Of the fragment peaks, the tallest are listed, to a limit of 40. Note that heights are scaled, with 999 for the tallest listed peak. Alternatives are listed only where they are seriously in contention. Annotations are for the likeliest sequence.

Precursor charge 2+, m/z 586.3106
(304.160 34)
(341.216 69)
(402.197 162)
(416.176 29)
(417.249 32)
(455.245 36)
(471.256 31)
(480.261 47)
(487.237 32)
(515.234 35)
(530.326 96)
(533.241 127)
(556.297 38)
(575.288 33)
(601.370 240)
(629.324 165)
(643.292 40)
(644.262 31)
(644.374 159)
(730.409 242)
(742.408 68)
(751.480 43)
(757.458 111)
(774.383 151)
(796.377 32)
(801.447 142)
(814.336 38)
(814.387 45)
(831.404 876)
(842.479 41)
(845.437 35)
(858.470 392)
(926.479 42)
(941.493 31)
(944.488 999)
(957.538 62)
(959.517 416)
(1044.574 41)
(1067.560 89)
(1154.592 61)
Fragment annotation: y4 402.20 | y5 533.24 | y7 774.38 | y8 831.40 | y9 944.49 | b3 341.22 | y5-H2O 515.23 | y6-H2O 643.29 | y9-H2O 926.48
Proposed peptide: NIIGLQMGTN(-nh3)K (confidence 70%)

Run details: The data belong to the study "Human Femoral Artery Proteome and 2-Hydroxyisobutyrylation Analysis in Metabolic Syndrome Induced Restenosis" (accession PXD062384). The sample was taken from Homo sapiens. The peptides come from proteins digested with trypsin. Acquisition was done on timsTOF Pro. Fragment peaks have been charge-reduced to 1+ wherever their charge could be determined.